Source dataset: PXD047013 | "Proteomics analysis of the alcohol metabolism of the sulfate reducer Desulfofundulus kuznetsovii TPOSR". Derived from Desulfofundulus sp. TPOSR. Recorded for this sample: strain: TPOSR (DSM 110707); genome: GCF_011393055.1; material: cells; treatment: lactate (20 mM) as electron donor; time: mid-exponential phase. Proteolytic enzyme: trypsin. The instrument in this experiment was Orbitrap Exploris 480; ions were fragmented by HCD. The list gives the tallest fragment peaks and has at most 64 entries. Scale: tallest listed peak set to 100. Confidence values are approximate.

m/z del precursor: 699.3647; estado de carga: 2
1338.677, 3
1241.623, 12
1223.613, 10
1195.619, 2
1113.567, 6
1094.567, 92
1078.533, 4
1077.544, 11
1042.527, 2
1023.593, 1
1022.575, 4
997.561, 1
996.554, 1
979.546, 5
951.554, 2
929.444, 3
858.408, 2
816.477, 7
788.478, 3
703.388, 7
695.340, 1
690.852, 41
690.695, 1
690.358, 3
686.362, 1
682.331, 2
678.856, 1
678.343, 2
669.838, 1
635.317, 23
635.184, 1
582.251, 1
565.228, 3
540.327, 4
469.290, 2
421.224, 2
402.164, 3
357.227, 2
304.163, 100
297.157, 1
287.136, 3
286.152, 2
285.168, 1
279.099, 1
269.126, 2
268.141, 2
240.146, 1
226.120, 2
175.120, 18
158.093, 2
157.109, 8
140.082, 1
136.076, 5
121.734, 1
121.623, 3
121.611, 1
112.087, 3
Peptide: RQALAYIYDER 99%
Precursor error: +3.5 ppm | Intensity explained: 85% | Bonds covered: 10 of 10 | Observed mass: 1396.715 Da
Fragment ions:
112.09,immonium R-NH3
136.08,immonium Y
157.11,y1-H2O
158.09,y1-NH3
175.12,y1
268.14,b2-NH3
279.10,internal YD
285.17,b2
286.15,y2-H2O
287.14,y2-NH3
304.16,y2
402.16,y3-NH3
469.29,b4
540.33,b5
565.23,y4-NH3
582.25,y4
686.36,b6-NH3
690.36,p-H2O 2+
690.85,p-NH3 2+
695.34,y5
703.39,b6
788.48,a7
816.48,b7
858.41,y6
929.44,y7
979.55,b8
1042.53,y8
1077.54,b9-NH3
1094.57,b9
1113.57,y9
1195.62,a10
1223.61,b10
1241.62,y10